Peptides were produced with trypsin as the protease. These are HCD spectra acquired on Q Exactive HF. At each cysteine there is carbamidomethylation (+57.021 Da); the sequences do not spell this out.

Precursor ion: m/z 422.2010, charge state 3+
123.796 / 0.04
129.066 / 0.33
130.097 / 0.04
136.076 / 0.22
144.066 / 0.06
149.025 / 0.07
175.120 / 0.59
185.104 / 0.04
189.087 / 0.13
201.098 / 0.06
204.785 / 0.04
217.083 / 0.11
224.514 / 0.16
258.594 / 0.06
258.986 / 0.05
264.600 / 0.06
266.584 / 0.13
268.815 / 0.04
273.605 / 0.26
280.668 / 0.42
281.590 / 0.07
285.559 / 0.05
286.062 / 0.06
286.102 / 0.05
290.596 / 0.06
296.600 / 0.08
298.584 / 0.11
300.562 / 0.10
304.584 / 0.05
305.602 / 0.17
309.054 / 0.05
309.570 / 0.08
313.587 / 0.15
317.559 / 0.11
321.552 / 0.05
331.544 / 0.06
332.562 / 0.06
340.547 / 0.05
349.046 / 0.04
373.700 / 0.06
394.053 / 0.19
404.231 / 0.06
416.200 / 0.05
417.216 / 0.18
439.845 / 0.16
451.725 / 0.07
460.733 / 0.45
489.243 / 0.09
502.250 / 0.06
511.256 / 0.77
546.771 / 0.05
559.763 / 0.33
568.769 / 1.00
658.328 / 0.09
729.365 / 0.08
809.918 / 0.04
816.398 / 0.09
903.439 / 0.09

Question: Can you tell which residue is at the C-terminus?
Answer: Arginine, written R.

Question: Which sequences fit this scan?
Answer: GADTSSADRQTR
How sure: firm

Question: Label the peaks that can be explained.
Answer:
y10^2 568.769
y9^2 511.256
y1 175.120
y8^2 460.733
y4^2 280.668
b2 129.066
y10-H2O^2 559.763
y7^2 417.216
internal TS 189.087
internal DT 217.083
y7-NH3 816.398
y8-NH3 903.439
y5-NH3 658.328
y6-NH3 729.365
y8-H2O^2 451.725
y9-H2O^2 502.250
y6^2 373.700
precursor-H2O^3 416.200

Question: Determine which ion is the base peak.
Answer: For m/z 568.769, the assignment is y10^2: the last 10 residues (DTSSADRQTR), charge 2+.

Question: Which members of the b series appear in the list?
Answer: b2.